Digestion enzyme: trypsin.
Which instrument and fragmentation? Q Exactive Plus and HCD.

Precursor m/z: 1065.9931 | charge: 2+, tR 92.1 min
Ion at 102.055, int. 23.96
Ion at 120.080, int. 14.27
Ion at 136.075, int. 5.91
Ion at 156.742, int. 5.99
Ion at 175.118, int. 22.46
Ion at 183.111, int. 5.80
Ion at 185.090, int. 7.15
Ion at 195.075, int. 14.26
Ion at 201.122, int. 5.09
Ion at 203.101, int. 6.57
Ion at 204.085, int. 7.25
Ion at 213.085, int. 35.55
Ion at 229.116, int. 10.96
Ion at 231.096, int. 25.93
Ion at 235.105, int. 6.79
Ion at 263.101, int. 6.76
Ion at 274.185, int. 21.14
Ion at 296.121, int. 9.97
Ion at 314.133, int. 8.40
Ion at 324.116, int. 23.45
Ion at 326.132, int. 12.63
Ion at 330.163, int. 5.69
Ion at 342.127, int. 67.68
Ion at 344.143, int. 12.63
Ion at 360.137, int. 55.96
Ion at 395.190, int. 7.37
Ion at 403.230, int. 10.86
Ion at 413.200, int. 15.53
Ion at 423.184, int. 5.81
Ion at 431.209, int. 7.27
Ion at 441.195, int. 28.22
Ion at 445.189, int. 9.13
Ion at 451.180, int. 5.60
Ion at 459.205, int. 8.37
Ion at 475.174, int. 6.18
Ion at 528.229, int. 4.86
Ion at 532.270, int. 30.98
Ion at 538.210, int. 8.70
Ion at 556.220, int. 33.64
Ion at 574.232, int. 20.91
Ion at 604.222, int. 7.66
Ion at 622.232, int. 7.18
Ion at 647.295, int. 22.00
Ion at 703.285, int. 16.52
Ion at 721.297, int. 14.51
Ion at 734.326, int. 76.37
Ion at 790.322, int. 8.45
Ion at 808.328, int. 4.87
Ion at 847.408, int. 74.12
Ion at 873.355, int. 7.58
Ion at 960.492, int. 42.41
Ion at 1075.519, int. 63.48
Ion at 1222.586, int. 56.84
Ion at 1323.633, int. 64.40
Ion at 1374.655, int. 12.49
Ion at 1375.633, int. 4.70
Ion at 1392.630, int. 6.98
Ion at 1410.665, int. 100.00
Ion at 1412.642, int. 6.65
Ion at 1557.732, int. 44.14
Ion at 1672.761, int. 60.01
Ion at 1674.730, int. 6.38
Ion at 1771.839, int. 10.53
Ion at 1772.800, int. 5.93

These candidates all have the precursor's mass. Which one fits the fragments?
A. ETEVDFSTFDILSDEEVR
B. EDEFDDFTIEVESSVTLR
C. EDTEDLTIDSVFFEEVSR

(A)

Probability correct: 0.99
Explained peaks: 175.12 y1+, 274.19 y2+, 403.23 y3+, 532.27 y4+, 647.30 y5+, 734.33 y6+, 847.41 y7+, 960.49 y8+, 1075.52 y9+, 1222.59 y10+, 1323.63 y11+, 1410.67 y12+, 1557.73 y13+, 1672.76 y14+, 1771.84 y15+, 231.10 b2+, 360.14 b3+, 459.21 b4+, 574.23 b5+, 721.30 b6+, 808.33 b7+, 213.09 b2-H2O+, 342.13 b3-H2O+, 441.20 b4-H2O+, 556.22 b5-H2O+, 703.29 b6-H2O+, 790.32 b7-H2O+, 102.06 a1+, 203.10 a2+, 431.21 a4+, 183.11 int. LS-H2O, 201.12 int. LS, 229.12 int. EV, 235.11 int. FS, 263.10 int. DF, 326.13 int. EVD-H2O, 330.16 int. TEV, 344.14 int. EVD, 445.19 int. TEVD, 451.18 int. DFST, 120.08 immonium F